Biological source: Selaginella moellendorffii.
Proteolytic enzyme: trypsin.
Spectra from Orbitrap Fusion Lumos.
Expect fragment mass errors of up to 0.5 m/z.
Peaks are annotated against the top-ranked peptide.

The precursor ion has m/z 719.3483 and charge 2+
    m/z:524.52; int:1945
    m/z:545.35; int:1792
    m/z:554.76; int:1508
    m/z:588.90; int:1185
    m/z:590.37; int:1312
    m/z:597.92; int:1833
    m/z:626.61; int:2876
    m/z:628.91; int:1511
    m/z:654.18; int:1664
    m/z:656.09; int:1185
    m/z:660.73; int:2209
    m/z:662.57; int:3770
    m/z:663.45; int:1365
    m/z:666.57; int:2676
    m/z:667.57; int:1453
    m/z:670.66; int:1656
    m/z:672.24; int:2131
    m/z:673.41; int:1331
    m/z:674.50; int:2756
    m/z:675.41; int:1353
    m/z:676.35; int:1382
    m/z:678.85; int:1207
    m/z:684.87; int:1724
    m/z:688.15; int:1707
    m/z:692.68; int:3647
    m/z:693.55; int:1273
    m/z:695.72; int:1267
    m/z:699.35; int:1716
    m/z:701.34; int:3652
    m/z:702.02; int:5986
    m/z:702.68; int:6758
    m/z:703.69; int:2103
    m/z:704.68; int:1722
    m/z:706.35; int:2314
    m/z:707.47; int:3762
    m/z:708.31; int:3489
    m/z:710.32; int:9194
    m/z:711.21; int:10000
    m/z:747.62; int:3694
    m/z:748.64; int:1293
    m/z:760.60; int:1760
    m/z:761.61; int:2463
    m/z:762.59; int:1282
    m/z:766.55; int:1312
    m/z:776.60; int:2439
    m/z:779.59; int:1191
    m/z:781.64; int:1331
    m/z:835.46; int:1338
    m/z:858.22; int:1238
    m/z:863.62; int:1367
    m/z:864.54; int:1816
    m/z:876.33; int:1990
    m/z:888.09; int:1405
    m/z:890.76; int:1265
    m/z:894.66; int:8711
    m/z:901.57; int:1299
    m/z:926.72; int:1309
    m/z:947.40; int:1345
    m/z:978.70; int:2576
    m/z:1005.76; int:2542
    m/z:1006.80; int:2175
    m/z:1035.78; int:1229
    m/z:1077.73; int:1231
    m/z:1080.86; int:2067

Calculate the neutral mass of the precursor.
It comes to 1436.682 Da, via (m/z − 1.00728) × 2.

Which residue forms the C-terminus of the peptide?
Arginine, symbol R.

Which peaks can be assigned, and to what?
662.57 (y6); 761.61 (y7); 890.76 (y8); 1005.76 (y9); 776.60 (b7); 863.62 (b8); 1035.78 (b10); 710.32 (precursor-H2O^2); 663.45 (y6 iso1); 762.59 (y7 iso1)

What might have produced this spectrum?
GEFVDEVSATVER
Confidence: 0.95

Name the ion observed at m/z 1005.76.
That peak, m/z 1005.76, is y9: the last 9 residues (DEVSATVER), charge 1+.